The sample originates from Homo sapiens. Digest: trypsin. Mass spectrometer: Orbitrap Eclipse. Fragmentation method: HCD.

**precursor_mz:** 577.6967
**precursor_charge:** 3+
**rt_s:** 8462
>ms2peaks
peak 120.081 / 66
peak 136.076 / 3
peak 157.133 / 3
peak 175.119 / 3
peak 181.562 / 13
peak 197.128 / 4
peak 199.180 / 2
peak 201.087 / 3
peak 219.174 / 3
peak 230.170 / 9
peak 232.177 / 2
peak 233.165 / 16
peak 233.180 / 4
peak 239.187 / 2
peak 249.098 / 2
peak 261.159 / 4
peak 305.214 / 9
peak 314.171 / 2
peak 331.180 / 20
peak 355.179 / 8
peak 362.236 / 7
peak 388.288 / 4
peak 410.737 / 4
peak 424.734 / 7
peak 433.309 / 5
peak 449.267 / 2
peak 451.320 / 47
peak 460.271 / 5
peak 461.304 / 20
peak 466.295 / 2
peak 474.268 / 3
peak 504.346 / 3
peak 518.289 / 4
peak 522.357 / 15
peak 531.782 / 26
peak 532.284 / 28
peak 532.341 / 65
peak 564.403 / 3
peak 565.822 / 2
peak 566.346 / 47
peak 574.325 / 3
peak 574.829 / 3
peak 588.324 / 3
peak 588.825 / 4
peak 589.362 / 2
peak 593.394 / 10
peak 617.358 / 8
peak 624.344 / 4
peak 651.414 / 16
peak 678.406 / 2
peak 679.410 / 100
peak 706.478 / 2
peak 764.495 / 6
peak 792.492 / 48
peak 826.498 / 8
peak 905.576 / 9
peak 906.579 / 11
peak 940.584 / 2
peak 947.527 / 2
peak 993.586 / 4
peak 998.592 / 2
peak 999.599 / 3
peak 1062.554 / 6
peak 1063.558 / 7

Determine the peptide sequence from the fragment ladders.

Neutral precursor mass: 1730.068 Da, from m/z 577.6967 at charge 3+.

y ladder as read from the C-terminus, with water plus a proton (19.018) as the base:
y1 451.320: +432.302 = K(+304.21)
y2 566.346: +115.026 = D
y4 826.498: +260.152 = a gap that could be F + L/I
Interval from the last y ion to the full peptide (MH+): 904.58 = an unassigned stretch

b series | from N-terminus | start H+ (1.007):
b1 362.236: +361.229 = G with the terminal +304.21
b2 461.304: +99.068 = V
b3 532.341: +71.037 = A
b4 679.410: +147.069 = F
b5 792.492: +113.082 = L/I
b6 905.576: +113.084 = L/I

These steps get as far as (+304.21)-GVAFLL[260.152 Da]DK(+304.21), leaving the gaps open. Each L may be isoleucine.

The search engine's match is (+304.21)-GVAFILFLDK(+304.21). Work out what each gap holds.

FL weighs 260.152, for the gap of 260.152.
Total: 1730.063 Da calculated, 1730.068 Da from the precursor.

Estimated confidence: 99%
Peak identities: F immonium at 120.081, internal-FI-CO at 233.165, internal-FI at 261.159, cleaved tag at 305.214, b1 at 362.236, a2 at 433.309, y1 at 451.320, b2 at 461.304, a3 at 504.346, b3 at 532.341, y2 at 566.346, a4 at 651.414, b4 at 679.410, a5 at 764.495, b5 at 792.492, y4 at 826.498, b6 at 905.576